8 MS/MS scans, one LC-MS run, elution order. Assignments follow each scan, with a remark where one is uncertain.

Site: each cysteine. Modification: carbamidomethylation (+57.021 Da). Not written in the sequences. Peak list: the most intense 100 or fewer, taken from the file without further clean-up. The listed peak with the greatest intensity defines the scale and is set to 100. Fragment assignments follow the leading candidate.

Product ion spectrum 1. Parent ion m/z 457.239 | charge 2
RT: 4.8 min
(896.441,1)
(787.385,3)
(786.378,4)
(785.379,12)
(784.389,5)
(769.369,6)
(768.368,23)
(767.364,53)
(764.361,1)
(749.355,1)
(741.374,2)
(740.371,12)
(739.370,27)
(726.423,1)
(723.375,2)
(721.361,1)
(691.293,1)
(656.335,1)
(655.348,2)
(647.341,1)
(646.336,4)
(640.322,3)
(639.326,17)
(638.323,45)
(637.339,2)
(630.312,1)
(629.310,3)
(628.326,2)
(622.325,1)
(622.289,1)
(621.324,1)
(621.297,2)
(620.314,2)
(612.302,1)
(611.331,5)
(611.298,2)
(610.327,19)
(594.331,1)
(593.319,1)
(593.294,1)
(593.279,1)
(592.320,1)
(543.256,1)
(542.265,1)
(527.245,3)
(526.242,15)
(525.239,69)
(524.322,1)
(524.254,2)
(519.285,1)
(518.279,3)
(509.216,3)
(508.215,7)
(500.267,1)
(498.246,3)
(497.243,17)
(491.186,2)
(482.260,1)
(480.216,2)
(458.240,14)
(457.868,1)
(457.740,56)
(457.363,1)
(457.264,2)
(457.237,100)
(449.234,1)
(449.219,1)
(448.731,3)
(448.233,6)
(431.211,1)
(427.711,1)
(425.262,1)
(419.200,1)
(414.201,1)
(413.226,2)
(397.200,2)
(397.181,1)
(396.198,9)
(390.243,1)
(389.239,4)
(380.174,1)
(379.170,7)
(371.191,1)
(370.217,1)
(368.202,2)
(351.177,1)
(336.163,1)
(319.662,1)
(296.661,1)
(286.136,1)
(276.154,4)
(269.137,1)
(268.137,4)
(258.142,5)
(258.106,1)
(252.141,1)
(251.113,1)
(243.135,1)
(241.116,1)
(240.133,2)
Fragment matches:
* 243.14 = int(EL)
* 251.11 = b2-17
* 258.11 = int(QE)
* 258.14 = y2-18
* 268.14 = b2
* 276.15 = y2
* 319.66 = b5^2
* 368.20 = a3
* 371.19 = int(QEL)
* 379.17 = b3-17
* 380.17 = b3-17 isotope
* 389.24 = y3
* 390.24 = y3 isotope
* 396.20 = b3
* 397.20 = b3 isotope
* 448.23 = prec-18^2
* 448.73 = prec-18^2 isotope
* 449.23 = prec-18^2 2nd isotope
* 457.24 = prec^2
* 457.74 = prec^2 isotope
* 458.24 = prec^2 2nd isotope
* 497.24 = a4
* 498.25 = a4 isotope
* 500.27 = y4-18
* 508.22 = b4-17
* 509.22 = b4-17 isotope
* 518.28 = y4
* 519.29 = y4 isotope
* 525.24 = b4
* 526.24 = b4 isotope
* 527.25 = b4 2nd isotope
* 610.33 = a5
* 611.33 = a5 isotope
* 620.31 = b5-18
* 621.30 = b5-17
* 628.33 = y5-18
* 629.31 = y5-17
* 630.31 = y5-17 isotope
* 638.32 = b5
* 639.33 = b5 isotope
* 646.34 = y5
* 647.34 = y5 isotope
* 739.37 = a6
* 740.37 = a6 isotope
* 741.37 = a6 2nd isotope
* 749.36 = b6-18
* 767.36 = b6
* 768.37 = b6 isotope
* 769.37 = b6 2nd isotope
Hits:
1. Q[-17.0265]RQELEK (likely, 70%)
2. anything else (long shot, 30%)

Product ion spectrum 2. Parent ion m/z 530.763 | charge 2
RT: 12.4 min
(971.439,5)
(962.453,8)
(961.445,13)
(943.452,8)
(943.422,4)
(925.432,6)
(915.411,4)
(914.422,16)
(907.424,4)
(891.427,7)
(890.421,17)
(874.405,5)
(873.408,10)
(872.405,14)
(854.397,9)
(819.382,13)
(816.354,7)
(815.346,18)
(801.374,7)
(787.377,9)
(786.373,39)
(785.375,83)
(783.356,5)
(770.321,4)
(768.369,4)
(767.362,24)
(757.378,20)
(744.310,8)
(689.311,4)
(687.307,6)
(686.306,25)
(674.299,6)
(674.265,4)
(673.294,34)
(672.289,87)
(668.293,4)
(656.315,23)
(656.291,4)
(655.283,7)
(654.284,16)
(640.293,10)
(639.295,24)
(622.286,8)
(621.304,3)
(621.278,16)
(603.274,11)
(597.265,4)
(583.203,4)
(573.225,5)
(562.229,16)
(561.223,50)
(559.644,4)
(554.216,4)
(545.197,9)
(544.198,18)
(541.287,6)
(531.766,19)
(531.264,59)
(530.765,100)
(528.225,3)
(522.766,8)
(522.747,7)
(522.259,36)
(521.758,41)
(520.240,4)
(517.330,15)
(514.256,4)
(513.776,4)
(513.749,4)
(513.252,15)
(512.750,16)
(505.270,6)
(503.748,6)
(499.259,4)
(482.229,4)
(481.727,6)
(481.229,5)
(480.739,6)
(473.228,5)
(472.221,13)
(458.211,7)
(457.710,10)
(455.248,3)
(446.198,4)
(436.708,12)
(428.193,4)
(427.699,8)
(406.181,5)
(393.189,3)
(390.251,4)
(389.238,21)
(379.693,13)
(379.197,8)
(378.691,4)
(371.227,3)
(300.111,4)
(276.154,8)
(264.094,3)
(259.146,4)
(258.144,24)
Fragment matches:
* 258.14 = y2-18
* 259.15 = y2-18 isotope
* 276.15 = y2
* 371.23 = y3-18
* 389.24 = y3
* 393.19 = b7^2
* 436.71 = y7-18^2
* 457.71 = b8^2
* 458.21 = b8^2 isotope
* 472.22 = y8-18^2
* 481.23 = y8^2
* 481.73 = y8^2 isotope
* 482.23 = y8^2 2nd isotope
* 517.33 = y4
* 521.76 = prec-18^2
* 522.26 = prec-18^2 isotope
* 530.77 = prec^2
* 531.26 = prec^2 isotope
* 531.77 = prec^2 2nd isotope
* 544.20 = b5
* 545.20 = b5 isotope
* 639.30 = y5-17
* 640.29 = y5-17 isotope
* 654.28 = b6-18
* 655.28 = b6-18 isotope
* 656.29 = b6-18 2nd isotope
* 656.32 = y5
* 672.29 = b6
* 673.29 = b6 isotope
* 674.30 = b6 2nd isotope
* 757.38 = a7
* 767.36 = b7-18
* 768.37 = b7-18 isotope
* 785.38 = b7
* 786.37 = b7 isotope
* 787.38 = b7 2nd isotope
* 801.37 = y6-18
* 819.38 = y6
* 872.41 = y7-18
* 873.41 = y7-18 isotope
* 874.41 = y7-18 2nd isotope
* 890.42 = y7
* 891.43 = y7 isotope
* 914.42 = b8
* 943.45 = y8-18
* 961.45 = y8
* 962.45 = y8 isotope
Hits:
1. VAAYDKLEK + an aluminium ion in place of three protons (+23.958 Da) (site open) (very likely, 90%)

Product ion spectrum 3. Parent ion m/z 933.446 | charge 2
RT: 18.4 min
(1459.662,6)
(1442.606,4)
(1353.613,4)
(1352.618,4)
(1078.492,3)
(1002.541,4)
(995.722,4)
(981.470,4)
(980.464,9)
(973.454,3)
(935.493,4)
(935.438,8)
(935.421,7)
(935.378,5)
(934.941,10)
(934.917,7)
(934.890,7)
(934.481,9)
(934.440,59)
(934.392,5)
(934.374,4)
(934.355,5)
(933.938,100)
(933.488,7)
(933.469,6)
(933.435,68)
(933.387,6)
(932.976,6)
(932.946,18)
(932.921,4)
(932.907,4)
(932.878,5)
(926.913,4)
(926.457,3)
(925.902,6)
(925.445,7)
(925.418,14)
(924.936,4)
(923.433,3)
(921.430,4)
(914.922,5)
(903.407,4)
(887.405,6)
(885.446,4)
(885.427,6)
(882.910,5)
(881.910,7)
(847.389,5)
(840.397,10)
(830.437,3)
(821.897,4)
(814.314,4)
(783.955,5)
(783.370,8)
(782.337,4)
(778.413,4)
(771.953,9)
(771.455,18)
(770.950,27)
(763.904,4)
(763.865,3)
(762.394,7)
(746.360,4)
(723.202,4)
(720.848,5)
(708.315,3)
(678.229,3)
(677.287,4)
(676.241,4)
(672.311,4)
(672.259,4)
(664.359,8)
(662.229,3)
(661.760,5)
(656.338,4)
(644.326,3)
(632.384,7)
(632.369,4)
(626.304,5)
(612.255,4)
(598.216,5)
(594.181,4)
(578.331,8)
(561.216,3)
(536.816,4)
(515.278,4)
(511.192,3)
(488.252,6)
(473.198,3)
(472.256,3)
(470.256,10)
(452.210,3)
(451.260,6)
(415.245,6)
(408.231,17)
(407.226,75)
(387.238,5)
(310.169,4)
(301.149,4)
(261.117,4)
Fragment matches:
* 301.15 = b3
* 310.17 = y2
* 407.23 = y3
* 408.23 = y3 isotope
* 473.20 = int(TEQN)
* 515.28 = b5
* 626.30 = b6-18
* 644.33 = b6
* 664.36 = y6
* 778.41 = y7
* 783.37 = y14^2
* 840.40 = y15^2
* 973.45 = b9
* 980.46 = y9
* 981.47 = y9 isotope
* 1459.66 = b14
Hits:
1. SVNLTEQNSN[+0.9840]NSAVPYK (toss-up, 50%)
2. SVNLTEQN[+0.9840]SNNSAVPYK (long shot, 25%)
3. SVNLTEQ[+0.9840]NSNNSAVPYK (long shot, 10%)
4. SVNLTEQNSNN[+0.9840]SAVPYK (long shot, 10%)
Same sequence; the site is what is uncertain.

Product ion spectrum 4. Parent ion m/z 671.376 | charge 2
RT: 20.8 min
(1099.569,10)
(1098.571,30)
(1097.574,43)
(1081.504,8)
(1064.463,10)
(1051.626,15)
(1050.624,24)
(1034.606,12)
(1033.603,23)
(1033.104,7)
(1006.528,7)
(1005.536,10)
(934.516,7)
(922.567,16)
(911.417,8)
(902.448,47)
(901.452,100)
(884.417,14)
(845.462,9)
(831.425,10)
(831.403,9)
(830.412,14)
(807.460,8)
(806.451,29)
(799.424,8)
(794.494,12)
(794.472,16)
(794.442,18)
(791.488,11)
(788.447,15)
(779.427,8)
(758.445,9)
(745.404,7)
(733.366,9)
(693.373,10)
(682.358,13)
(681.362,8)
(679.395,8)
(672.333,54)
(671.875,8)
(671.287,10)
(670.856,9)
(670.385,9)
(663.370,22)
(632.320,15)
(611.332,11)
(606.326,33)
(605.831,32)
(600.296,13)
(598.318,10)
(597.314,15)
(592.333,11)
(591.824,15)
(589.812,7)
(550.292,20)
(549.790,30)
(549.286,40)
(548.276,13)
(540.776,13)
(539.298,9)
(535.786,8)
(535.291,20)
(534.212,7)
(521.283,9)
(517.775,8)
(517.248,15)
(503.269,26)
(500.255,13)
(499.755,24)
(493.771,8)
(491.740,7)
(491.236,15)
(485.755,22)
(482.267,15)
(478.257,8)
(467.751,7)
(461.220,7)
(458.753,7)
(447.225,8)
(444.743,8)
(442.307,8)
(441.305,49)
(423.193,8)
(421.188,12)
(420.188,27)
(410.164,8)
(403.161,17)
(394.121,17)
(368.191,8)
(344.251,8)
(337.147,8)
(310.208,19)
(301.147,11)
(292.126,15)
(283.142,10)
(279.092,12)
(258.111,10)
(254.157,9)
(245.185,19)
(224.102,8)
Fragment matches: no ion series assigned
Hits: unassigned

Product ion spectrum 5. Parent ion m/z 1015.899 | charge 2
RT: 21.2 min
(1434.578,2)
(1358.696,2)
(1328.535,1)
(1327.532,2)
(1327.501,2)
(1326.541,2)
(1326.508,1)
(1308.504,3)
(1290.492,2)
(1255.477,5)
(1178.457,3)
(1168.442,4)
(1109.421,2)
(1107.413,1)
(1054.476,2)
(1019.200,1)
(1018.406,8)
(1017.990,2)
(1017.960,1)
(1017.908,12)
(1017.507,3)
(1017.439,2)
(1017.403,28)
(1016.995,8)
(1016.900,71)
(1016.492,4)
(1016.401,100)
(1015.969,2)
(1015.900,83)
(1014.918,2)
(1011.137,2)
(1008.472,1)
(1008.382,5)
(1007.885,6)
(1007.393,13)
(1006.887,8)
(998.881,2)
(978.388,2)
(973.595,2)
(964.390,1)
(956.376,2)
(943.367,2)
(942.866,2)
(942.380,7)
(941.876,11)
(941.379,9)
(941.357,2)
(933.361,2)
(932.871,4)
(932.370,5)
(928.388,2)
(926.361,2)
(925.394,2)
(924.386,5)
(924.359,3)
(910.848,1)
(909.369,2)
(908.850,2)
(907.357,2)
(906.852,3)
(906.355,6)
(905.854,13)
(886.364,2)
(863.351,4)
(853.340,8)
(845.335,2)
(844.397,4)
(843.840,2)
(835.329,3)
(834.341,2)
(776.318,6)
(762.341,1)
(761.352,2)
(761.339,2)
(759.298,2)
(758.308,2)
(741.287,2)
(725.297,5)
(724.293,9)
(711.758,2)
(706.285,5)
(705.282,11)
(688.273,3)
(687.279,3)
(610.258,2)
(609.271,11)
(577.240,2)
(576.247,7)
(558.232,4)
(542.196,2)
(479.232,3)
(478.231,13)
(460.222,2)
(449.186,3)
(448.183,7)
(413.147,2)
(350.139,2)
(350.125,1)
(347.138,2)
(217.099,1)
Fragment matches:
* 347.14 = b3
* 350.14 = y3
* 448.18 = b4
* 449.19 = b4 isotope
* 460.22 = y4-18
* 478.23 = y4
* 479.23 = y4 isotope
* 558.23 = b5-18
* 576.25 = b5
* 609.27 = y5
* 687.28 = b6-18
* 705.28 = b6
* 706.29 = b6 isotope
* 724.29 = y6
* 725.30 = y6 isotope
* 758.31 = b7-18
* 759.30 = b7-17
* 776.32 = b7
* 835.33 = y7-18
* 845.34 = b8-18
* 853.34 = y7
* 863.35 = b8
* 905.85 = b16^2
* 906.36 = b16^2 isotope
* 906.85 = b16^2 2nd isotope
* 907.36 = b16^2 3rd isotope
* 924.39 = y8
* 925.39 = y8 isotope
* 932.37 = b17-18^2
* 932.87 = b17-18^2 isotope
* 941.38 = b17^2
* 941.88 = b17^2 isotope
* 942.38 = b17^2 2nd isotope
* 978.39 = b9
* 1006.89 = prec-18^2
* 1007.39 = prec-17^2
* 1015.90 = prec^2
* 1016.40 = prec^2 isotope
* 1016.90 = prec^2 2nd isotope
* 1017.40 = prec^2 3rd isotope
* 1107.41 = b10
* 1168.44 = y10
* 1178.46 = b11
* 1255.48 = y11
* 1290.49 = b12-17
* 1308.50 = y12-18
* 1326.51 = y12
* 1327.50 = y12 isotope
Hits:
1. SQMTQEASDEAEDMKEAM (near certain, 99%)
Modified residues: none
Bond coverage: 15 of 17
Peptide ends: one end was not made by the enzyme

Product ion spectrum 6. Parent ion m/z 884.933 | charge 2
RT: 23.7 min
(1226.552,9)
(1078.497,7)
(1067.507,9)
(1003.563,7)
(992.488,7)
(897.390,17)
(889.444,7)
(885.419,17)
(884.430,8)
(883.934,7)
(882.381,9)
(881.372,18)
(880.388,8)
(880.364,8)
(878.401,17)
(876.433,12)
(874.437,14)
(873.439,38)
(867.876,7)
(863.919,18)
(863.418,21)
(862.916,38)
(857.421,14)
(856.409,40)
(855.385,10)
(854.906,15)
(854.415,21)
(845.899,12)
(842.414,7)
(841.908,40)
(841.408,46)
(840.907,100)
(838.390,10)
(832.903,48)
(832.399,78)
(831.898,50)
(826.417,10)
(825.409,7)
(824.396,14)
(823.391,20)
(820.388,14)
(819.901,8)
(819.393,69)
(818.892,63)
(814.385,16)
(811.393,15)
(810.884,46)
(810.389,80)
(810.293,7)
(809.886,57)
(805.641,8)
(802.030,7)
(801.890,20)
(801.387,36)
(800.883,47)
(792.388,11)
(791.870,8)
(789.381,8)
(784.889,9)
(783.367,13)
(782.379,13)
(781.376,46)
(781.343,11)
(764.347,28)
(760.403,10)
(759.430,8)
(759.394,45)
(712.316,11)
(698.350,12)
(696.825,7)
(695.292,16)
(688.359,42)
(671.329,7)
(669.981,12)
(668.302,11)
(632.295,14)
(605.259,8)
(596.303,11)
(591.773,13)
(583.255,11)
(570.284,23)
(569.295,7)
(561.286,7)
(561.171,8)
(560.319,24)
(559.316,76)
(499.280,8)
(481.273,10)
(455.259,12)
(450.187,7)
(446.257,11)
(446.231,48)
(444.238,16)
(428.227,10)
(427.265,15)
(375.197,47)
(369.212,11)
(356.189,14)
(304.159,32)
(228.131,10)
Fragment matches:
* 304.16 = y2
* 375.20 = y3
* 428.23 = y4-18
* 444.24 = b4
* 446.23 = y4
* 559.32 = y5
* 560.32 = y5 isotope
* 605.26 = y11-17^2
* 695.29 = y6-17
* 712.32 = y6
* 759.39 = b7
* 760.40 = b7 isotope
* 783.37 = y7
* 825.41 = y15-18^2
* 876.43 = prec-17^2
* 880.36 = y8-17
* 897.39 = y8
* 1226.55 = y11
Hits:
1. TTLQVDTLNAELAAER, carrying an aluminium ion in place of three protons (+23.958 Da) at an undetermined site (very likely, 90%)

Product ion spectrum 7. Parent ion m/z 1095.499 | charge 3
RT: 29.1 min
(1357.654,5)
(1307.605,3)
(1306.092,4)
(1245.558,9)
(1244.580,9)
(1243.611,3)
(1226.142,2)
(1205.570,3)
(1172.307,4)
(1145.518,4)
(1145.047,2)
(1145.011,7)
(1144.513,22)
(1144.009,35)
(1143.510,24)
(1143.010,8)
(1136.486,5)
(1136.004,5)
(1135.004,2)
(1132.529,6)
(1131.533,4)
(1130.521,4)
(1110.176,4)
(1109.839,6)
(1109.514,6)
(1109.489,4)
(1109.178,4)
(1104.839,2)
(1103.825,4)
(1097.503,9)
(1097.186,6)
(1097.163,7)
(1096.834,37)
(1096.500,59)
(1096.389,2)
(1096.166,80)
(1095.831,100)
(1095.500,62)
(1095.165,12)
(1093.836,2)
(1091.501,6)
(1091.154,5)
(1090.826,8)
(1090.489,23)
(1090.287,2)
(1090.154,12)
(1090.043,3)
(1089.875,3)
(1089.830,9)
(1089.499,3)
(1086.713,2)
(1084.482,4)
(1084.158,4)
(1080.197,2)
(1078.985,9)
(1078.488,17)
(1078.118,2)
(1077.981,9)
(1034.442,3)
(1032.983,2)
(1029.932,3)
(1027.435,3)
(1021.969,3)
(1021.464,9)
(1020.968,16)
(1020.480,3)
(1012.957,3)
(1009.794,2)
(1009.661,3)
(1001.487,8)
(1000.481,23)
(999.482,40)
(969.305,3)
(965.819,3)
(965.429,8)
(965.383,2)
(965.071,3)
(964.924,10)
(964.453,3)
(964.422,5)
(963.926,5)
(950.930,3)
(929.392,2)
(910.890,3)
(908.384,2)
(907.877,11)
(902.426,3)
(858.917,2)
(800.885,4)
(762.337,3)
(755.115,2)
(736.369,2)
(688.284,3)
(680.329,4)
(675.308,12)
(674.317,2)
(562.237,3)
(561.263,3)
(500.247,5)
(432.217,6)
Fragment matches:
* 432.22 = y3
* 500.25 = y8^2
* 561.26 = y4
* 675.31 = y5
* 688.28 = b12^2
* 902.43 = y7
* 907.88 = b15^2
* 908.38 = b15^2 isotope
* 999.48 = y8
* 1000.48 = y8 isotope
* 1001.49 = y8 2nd isotope
* 1020.97 = b17^2
* 1021.46 = b17^2 isotope
* 1021.97 = b17^2 2nd isotope
* 1077.98 = b18^2
* 1078.49 = b18^2 isotope
* 1078.99 = b18^2 2nd isotope
* 1089.50 = prec-18^3
* 1089.83 = prec-17^3
* 1095.50 = prec^3
* 1095.83 = prec^3 isotope
* 1096.17 = prec^3 2nd isotope
* 1096.50 = prec^3 3rd isotope
* 1130.52 = y9
* 1131.53 = y9 isotope
* 1135.00 = b19-17^2
* 1143.51 = b19^2
* 1144.01 = b19^2 isotope
* 1144.51 = b19^2 2nd isotope
* 1145.01 = b19^2 3rd isotope
* 1244.58 = y10
* 1357.65 = y11
Hits:
1. ADNN[+0.9840]FNKEQQNAFYEILNMPNLNEEQR (long shot, 20%)
2. ADNNFNKEQQN[+0.9840]AFYEILNMPNLNEEQR (long shot, 15%)
3. ADN[+0.9840]NFNKEQQNAFYEILNMPNLNEEQR (long shot, 15%)
4. ADNNFN[+0.9840]KEQQNAFYEILNMPNLNEEQR (long shot, 15%)
5. anything else (long shot, 35%)
Same sequence; the site is what is uncertain.

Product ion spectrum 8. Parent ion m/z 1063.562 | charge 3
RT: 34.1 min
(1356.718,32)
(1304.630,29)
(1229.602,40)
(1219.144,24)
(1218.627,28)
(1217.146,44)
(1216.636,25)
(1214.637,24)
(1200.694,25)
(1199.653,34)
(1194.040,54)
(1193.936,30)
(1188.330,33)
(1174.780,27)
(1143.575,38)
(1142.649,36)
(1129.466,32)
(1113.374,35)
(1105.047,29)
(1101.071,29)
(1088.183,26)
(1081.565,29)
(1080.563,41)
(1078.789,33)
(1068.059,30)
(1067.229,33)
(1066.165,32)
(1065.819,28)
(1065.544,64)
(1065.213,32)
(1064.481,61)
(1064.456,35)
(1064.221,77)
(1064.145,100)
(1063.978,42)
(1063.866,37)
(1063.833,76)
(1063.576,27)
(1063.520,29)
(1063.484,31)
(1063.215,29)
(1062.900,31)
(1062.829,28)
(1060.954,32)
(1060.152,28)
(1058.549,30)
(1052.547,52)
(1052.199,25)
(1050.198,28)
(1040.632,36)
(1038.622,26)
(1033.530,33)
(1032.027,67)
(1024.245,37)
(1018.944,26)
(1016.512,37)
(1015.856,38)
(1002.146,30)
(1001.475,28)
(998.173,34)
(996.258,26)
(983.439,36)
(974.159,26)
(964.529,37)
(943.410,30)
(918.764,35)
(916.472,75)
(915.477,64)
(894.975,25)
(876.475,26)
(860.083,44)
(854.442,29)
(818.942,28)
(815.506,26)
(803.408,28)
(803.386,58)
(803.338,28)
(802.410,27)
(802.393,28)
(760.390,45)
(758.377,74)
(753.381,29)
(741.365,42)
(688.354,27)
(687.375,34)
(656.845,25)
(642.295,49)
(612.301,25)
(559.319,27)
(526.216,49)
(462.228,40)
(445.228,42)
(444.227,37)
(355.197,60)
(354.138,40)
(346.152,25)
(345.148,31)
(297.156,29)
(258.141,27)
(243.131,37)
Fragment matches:
* 345.15 = b3-18
* 444.23 = b4-18
* 462.23 = b4
* 559.32 = y5
* 612.30 = b6-18
* 688.35 = y6
* 741.37 = b7-17
* 758.38 = b7
* 803.39 = y7
* 916.47 = y8
* 1142.65 = y10
* 1199.65 = y11
Hits:
1. FQSVPAQPGQTSPLLQYFGILLDQ[+0.9840]GQLNK (toss-up, 50%)
2. anything else (toss-up, 50%)

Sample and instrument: The material is from Homo sapiens. Recorded for this sample: strain: NCI-H295R; treatment: control IgG pull-down; extract: immunoprecipitation. enzyme=trypsin. Instrument | Bruker Daltonics timsTOF series.